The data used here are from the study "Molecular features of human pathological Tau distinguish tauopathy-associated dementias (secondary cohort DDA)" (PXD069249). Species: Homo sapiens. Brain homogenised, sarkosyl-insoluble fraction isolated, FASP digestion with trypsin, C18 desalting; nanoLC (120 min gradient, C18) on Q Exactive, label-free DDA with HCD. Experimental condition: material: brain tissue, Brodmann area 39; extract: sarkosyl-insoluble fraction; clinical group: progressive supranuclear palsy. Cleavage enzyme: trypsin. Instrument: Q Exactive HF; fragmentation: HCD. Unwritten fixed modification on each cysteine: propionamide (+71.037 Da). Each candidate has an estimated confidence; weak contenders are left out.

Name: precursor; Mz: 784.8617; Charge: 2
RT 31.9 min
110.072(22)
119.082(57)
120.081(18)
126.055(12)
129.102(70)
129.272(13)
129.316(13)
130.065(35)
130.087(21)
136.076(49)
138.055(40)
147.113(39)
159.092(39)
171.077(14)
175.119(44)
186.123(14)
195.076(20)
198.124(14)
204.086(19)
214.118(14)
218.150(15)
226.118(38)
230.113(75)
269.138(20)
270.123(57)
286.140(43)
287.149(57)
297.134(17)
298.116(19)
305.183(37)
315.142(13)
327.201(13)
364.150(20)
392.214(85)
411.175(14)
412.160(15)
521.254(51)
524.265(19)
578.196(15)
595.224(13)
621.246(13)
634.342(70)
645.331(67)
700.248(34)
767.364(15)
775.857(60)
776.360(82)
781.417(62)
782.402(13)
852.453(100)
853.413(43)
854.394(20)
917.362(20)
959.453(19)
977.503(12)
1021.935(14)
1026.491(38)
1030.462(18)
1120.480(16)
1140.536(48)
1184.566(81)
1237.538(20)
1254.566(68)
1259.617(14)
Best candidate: QWNNCAFLESSAK
ID confidence: 99%
PTMs: only the fixed ones; Chemical formula: C68H101N19O22S; Precursor mass error: -0.1 ppm; Intensity explained: 52%; Bond coverage: 11 of 12
What each peak is: 147.11 = y1, 218.15 = y2, 305.18 = y3, 392.21 = y4, 521.25 = y5, 634.34 = y6, 781.42 = y7, 852.45 = y8, 1026.49 = y9, 1140.54 = y10, 1254.57 = y11, 315.14 = b2, 129.10 = y1-H2O, 130.09 = y1-NH3, 1237.54 = y11-NH3, 297.13 = b2-H2O, 298.12 = b2-NH3, 411.18 = b3-H2O, 412.16 = b3-NH3, 700.25 = b5-NH3, 917.36 = b7-H2O, 1030.46 = b8-H2O, 287.15 = a2, 775.86 = p-H2O^2, 776.36 = p-NH3^2, 120.08 = immonium F, 159.09 = immonium W